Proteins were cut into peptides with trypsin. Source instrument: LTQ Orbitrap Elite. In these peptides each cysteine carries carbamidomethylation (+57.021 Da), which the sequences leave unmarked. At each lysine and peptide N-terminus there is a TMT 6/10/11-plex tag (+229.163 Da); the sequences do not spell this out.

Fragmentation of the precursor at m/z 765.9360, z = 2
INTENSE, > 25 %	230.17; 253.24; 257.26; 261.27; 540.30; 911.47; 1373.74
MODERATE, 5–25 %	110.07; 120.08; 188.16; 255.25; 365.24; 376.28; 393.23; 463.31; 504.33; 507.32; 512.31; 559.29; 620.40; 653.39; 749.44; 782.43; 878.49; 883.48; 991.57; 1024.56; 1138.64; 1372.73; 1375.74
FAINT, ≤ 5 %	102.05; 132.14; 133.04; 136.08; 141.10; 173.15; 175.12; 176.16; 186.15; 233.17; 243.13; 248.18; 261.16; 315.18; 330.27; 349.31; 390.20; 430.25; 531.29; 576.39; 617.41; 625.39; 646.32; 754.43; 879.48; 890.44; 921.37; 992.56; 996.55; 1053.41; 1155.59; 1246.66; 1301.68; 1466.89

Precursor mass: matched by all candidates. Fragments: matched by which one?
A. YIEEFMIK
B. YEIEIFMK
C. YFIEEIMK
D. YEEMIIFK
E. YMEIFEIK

Answer: C
Matches (b and y ions) = 6 for A, 6 for B, 14 for C, 4 for D and 4 for E.

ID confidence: 0.99
Assignments:
y1 376.28
y2 507.32
y3 620.40
y4 749.44
y5 878.49
y6 991.57
y7 1138.64
b1 393.23
b2 540.30
b3 653.39
b4 782.43
b5 911.47
b6 1024.56
b7 1155.59
a1 365.24
a2 512.31
a3 625.39
a4 754.43
a5 883.48
int FIE 390.20
imm(E) 102.05
imm(F) 120.08
imm(Y) 136.08
whole tag 230.17